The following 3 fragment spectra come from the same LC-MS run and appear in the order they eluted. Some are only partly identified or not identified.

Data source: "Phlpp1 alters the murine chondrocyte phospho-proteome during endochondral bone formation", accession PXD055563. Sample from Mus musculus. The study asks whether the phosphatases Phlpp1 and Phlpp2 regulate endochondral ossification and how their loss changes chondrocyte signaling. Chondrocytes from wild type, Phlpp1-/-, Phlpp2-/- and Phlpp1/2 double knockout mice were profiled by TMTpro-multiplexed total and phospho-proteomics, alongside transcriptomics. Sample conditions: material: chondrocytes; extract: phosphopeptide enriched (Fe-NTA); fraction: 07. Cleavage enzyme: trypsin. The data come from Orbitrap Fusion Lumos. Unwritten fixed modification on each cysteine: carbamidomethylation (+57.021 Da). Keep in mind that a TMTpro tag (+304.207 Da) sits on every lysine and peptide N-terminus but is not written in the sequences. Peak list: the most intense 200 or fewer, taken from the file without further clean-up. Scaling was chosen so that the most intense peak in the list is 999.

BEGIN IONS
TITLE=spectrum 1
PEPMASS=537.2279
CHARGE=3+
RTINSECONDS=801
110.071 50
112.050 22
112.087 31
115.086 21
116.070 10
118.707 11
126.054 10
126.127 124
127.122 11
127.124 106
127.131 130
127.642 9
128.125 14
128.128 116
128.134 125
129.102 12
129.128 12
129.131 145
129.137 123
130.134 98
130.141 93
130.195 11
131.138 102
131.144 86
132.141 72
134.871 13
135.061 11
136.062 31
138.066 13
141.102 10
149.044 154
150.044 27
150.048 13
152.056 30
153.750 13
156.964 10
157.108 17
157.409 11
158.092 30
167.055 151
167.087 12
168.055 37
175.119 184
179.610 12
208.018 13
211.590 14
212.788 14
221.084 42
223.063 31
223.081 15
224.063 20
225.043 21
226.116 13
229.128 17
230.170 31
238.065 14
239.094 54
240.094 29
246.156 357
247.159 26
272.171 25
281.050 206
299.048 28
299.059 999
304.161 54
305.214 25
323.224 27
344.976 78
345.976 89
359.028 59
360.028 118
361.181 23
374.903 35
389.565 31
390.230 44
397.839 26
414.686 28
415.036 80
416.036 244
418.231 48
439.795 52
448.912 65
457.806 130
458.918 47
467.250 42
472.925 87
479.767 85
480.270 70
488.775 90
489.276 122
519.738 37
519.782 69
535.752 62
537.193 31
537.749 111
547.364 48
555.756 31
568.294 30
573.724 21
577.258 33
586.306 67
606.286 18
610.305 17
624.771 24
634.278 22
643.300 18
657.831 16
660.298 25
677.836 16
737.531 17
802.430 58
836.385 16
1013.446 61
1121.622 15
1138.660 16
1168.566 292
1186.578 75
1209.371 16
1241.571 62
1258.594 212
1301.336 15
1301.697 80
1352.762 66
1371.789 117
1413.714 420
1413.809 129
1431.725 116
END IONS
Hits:
#1 S[Phospho]RSHT[Phospho]SEDAR	60%
#2 S[Phospho]RS[Phospho]HTSEDAR	15%
#3 SRS[Phospho]HT[Phospho]SEDAR	10%
#4 another sequence or form	15%
Localization is not certain.
Taxon: Mus musculus
Peak labels for the leading candidate:
y2: 246.156
y1: 175.119
reporter ion: 129.131
reporter ion: 127.131
reporter ion: 128.134
reporter ion: 126.127
reporter ion: 129.137
reporter ion: 128.128
reporter ion: 127.124
reporter ion: 131.138
reporter ion: 130.134
reporter ion: 130.141
reporter ion: 131.144
reporter ion: 132.141
imm(H): 110.071
y5: 577.258
imm(R-NH3): 112.087
y1-NH3: 158.092
y2 iso1: 247.159
cleaved tag: 305.214
y6-H3PO4: 660.298
y3: 361.181
y1-H2O: 157.108
b2-H2O: 610.305
y2-NH3: 229.128
reporter ion: 128.125
reporter ion: 129.128
reporter ion: 127.122

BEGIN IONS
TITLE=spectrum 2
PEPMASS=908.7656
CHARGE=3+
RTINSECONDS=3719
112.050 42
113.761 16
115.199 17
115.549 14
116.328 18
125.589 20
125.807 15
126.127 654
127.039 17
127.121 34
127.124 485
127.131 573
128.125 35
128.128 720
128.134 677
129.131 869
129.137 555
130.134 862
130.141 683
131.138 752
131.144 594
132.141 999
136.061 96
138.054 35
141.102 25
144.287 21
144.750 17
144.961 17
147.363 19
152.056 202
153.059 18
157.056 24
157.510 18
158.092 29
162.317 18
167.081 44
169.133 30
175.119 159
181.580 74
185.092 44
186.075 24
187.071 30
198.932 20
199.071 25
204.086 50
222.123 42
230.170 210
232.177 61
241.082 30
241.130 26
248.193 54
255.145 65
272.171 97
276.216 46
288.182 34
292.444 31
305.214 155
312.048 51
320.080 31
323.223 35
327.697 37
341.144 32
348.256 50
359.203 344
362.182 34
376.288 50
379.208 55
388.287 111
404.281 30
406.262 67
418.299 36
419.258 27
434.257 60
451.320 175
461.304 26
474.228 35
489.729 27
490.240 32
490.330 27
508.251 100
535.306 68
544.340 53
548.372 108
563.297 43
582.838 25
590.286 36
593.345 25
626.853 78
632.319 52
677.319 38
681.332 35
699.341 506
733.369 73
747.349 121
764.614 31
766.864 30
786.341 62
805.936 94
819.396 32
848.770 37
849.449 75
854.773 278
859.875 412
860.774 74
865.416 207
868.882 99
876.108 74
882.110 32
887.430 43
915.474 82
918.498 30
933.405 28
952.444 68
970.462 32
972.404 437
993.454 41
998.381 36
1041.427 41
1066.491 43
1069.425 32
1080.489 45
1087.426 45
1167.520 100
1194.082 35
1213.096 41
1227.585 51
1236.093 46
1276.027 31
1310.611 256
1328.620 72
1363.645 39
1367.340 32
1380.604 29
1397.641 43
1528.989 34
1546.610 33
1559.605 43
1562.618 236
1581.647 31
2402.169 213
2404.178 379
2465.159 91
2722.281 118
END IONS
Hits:
#1 TEM[Oxidation]DKSPFNSPS[Phospho]PQDSPR	90%
Bond coverage: 7 of 17
Taxon: Mus musculus
Peak labels:
reporter ion: 132.141
reporter ion: 129.131
reporter ion: 130.134
reporter ion: 131.138
reporter ion: 128.128
reporter ion: 130.141
reporter ion: 128.134
reporter ion: 126.127
reporter ion: 131.144
reporter ion: 127.131
reporter ion: 129.137
y6: 699.341
reporter ion: 127.124
y3: 359.203
y12-H3PO4: 1310.611
y8-H3PO4: 865.416
y1: 175.119
cleaved tag: 305.214
y2: 272.171
y14-H3PO4++: 915.474
p-H3PO4+++: 876.108
b4-CH4SO: 733.369
b2: 535.306
y9-H3PO4: 952.444
b1: 406.262
y2-NH3: 255.145
y13-H3PO4: 1397.641
p-CH4SO+++: 887.430
y10-H3PO4: 1066.491
y4: 474.228
reporter ion: 128.125
y6-H2O: 681.332
reporter ion: 127.121
int PQD: 341.144
y1-NH3: 158.092

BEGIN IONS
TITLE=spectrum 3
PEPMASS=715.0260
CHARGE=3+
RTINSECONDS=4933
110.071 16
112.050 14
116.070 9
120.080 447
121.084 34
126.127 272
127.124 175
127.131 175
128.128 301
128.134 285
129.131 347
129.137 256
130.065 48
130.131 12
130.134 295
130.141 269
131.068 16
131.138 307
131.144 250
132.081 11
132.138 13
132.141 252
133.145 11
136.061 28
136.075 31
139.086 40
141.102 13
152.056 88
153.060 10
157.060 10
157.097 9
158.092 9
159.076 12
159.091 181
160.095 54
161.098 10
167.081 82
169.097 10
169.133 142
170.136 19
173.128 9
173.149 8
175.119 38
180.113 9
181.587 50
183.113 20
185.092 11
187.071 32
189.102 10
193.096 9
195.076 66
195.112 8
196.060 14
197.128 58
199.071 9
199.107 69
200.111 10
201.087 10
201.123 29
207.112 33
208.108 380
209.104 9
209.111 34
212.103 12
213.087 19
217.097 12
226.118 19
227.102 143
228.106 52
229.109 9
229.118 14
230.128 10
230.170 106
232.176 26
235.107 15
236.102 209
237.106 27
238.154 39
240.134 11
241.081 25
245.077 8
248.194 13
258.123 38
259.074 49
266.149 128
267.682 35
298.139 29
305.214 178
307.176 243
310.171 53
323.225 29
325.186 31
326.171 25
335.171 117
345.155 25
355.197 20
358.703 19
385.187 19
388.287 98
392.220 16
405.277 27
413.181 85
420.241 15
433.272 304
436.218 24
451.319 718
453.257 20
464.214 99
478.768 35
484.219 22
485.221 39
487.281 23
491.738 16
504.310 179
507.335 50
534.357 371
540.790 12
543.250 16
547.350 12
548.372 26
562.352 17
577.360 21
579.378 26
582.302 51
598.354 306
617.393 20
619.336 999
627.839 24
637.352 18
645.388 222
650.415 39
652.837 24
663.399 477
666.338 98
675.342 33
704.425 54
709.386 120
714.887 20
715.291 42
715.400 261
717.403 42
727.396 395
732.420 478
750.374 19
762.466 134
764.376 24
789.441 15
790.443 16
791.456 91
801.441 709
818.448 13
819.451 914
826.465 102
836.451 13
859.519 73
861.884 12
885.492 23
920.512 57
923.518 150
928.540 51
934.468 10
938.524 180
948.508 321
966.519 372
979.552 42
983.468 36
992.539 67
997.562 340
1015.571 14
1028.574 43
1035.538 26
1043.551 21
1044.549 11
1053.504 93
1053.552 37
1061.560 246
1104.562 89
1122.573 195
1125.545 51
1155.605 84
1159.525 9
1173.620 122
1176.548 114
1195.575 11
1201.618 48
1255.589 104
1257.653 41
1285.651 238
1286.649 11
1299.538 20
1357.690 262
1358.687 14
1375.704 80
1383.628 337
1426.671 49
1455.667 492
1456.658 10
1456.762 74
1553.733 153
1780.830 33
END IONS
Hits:
#1 QADLSFSS[Phospho]PVEM[Oxidation]K	98%
Bond coverage: 12 of 12
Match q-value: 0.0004
Taxon: Mus musculus
Peak labels:
b3: 619.336
b5: 819.451
y1: 451.319
b5-H2O: 801.441
b4: 732.420
y3-CH4SO: 663.399
imm(F): 120.080
y3: 727.396
b6: 966.519
y2-CH4SO: 534.357
reporter ion: 129.131
b6-H2O: 948.508
reporter ion: 131.138
y2: 598.354
b1: 433.272
reporter ion: 128.128
reporter ion: 130.134
reporter ion: 128.134
reporter ion: 126.127
reporter ion: 130.141
reporter ion: 129.137
reporter ion: 132.141
reporter ion: 131.144
b8-H3PO4: 1122.573
a6: 938.524
b2: 504.310
cleaved tag: 305.214
reporter ion: 127.131
reporter ion: 127.124
y5: 923.518
int PV-CO: 169.133
y4-CH4SO: 762.466
y3-H2O: 709.386
y4: 826.465
a5: 791.456
y5-CH4SO: 859.519
y6-H3PO4: 992.539
int PV: 197.128
a4: 704.425
b7: 1053.552
imm(F) iso1: 121.084
int SF-CO: 207.112
int AD: 187.071
int LS: 201.123
a1: 405.277
b7-H2O: 1035.538
int PVE: 326.171
b2-NH3: 487.281
y3-H2O++: 355.197
y5-H2O++: 453.257
int LS-H2O: 183.113
int PV-CO iso1: 170.136
int SF: 235.107
int DL: 229.118
reporter ion: 132.138
int AD-CO: 159.076
reporter ion: 130.131
int SF-H2O: 217.097
reporter ion: 133.145
int LS-CO: 173.128